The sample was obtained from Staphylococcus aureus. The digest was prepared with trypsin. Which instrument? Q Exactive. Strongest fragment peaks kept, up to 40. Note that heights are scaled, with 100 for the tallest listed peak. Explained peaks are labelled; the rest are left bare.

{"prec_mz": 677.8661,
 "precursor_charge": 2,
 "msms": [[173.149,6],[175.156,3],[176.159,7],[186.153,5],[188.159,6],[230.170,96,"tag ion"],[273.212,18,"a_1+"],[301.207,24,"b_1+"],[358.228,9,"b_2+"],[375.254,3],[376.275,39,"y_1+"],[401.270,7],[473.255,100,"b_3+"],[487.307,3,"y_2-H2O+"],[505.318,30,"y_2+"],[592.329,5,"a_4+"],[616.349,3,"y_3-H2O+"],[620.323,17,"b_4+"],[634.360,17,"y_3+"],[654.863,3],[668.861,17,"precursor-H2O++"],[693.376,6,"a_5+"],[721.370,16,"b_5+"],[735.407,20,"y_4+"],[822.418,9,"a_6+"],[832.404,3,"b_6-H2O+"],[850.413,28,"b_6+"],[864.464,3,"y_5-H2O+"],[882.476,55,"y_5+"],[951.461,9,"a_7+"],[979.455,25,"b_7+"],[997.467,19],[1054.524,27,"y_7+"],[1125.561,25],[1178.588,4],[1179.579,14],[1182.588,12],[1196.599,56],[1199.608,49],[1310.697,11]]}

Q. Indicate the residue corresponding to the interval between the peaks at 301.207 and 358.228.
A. Spacing 57.021 -> glycine (G), residue mass 57.021.

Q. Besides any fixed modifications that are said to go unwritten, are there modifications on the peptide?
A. Yes. On the peptide: a TMT 6/10/11-plex tag on the N-terminus and a TMT 6/10/11-plex tag on K8.

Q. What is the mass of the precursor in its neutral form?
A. Subtract 1.00728 from the m/z and multiply the result by 2: 1353.718 Da.

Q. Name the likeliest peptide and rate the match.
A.
- [TMT6plex]-AGDFTEEK[TMT6plex], 0.99

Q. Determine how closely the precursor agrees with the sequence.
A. m/z (calc) = 677.8664; error = -0.4 ppm.